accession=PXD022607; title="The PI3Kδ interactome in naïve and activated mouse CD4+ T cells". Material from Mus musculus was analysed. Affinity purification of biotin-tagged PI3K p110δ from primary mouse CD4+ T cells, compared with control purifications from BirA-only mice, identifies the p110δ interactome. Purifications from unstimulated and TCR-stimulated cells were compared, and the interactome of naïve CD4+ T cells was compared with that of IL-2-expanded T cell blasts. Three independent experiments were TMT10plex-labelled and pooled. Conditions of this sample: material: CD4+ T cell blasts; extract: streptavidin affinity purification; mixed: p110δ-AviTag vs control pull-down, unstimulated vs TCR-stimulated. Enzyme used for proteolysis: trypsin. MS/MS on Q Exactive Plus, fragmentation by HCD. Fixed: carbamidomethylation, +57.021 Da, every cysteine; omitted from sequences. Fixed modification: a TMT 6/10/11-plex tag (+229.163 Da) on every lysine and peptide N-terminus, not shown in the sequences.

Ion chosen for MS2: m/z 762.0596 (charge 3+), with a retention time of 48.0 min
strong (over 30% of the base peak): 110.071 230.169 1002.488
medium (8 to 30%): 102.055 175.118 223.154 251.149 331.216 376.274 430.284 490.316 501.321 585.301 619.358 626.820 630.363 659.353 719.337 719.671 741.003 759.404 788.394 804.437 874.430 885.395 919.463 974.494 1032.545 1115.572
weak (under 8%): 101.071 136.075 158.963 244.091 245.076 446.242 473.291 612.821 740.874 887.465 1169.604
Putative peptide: TVAEEDQLHLDGQENK, 0.99
Modifications: only the fixed ones
Molecular formula: C91[13C]8H160N24[15N]2O35
Calculated monoisotopic mass: 2283.1748 Da
Mass error: -7.8 ppm
Explained intensity: 78%
Stretches of unproven order: G12-Q13
Fragment annotation: 376.274: y1, 490.316: y2, 619.358: y3, 804.437: y5, 919.463: y6, 1032.545: y7, 1169.604: y8, 585.301: y8^2, 331.216: b1, 430.284: b2, 501.321: b3, 630.363: b4, 759.404: b5, 874.430: b6, 1002.488: b7, 1115.572: b8, 626.820: b9^2, 740.874: b11^2, 473.291: y2-NH3, 974.494: a7, 223.154: int(LH-CO), 244.091: int(DQ), 245.076: int(ED), 251.149: int(LH), 101.071: immonium Q, 102.055: immonium E, 110.071: immonium H, 230.169: tag ion